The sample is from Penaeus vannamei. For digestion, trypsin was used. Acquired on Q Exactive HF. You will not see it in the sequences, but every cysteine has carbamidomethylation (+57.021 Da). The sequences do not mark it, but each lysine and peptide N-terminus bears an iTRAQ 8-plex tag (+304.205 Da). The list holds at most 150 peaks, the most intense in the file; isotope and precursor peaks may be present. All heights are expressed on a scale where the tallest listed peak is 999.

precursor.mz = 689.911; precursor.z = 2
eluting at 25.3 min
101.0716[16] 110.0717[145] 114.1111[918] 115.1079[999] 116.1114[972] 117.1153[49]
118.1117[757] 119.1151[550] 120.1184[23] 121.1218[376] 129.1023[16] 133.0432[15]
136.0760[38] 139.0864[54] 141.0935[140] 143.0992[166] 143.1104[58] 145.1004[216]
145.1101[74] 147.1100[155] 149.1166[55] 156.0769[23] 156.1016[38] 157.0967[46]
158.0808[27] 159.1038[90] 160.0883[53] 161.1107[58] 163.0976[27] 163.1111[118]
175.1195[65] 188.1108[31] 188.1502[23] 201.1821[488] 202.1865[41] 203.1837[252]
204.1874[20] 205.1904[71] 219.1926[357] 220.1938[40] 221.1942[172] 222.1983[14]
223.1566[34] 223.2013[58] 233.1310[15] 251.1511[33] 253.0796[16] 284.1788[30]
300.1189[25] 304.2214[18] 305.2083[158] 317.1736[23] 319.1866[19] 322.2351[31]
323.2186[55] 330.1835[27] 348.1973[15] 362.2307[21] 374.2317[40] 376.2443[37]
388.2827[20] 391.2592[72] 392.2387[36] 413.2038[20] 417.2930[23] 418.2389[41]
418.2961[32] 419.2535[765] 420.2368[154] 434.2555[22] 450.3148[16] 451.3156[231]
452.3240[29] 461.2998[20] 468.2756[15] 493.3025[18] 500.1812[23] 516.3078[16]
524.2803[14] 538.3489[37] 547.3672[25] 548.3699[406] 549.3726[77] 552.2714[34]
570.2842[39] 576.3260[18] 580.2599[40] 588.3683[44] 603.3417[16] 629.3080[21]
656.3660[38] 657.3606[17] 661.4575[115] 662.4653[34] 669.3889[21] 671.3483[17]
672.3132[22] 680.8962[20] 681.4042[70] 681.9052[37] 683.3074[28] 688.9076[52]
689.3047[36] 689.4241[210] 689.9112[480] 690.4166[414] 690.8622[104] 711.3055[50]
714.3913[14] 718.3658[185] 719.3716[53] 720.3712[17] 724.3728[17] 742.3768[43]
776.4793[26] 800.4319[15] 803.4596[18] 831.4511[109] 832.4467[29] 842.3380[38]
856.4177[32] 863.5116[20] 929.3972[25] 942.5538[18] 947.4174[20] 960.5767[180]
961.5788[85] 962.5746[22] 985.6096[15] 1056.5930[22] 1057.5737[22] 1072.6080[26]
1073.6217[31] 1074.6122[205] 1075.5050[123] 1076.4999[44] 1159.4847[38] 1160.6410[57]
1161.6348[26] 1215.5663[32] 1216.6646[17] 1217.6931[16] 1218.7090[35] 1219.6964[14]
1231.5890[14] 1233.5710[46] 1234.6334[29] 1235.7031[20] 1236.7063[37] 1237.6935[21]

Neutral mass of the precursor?
The value is 1377.807 Da, the product of (m/z − 1.00728) and 2.

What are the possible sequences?
#1 NPSDLPK [99%]

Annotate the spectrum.
y1: 451.3156
y2: 548.3699
y3: 661.4575
y4: 776.4793
y5: 863.5116
b1: 419.2535
b2: 516.3078
b3: 603.3417
b4: 718.3658
b5: 831.4511
y6-H2O: 942.5538
a1: 391.2592
a5: 803.4596
p-H2O 2+: 680.8962
p-NH3 2+: 681.4042
p 2+: 689.9112
internal PSD: 300.1189
internal PSDL: 413.2038
tag reporter: 114.1111
tag reporter: 115.1079
tag reporter: 116.1114
tag reporter: 117.1153
tag reporter: 118.1117
tag reporter: 119.1151
tag reporter: 120.1184
tag reporter: 121.1218
y2 isotope: 549.3726
y3 isotope: 662.4653
p-NH3 2+ isotope: 681.9052
p 2+ isotope: 690.4166
b4 isotope: 719.3716
b4 2nd isotope: 720.3712

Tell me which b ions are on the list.
b1, b2, b3, b4 and b5.

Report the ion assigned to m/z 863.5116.
Assignment for m/z 863.5116: y5, i.e. the last 5 residues (SDLPK), charge 1+.

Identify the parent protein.
Elongation factor 2 (C7M84_017234, A0A423SKS4), residues 501 to 507 (shared; other genes: 2).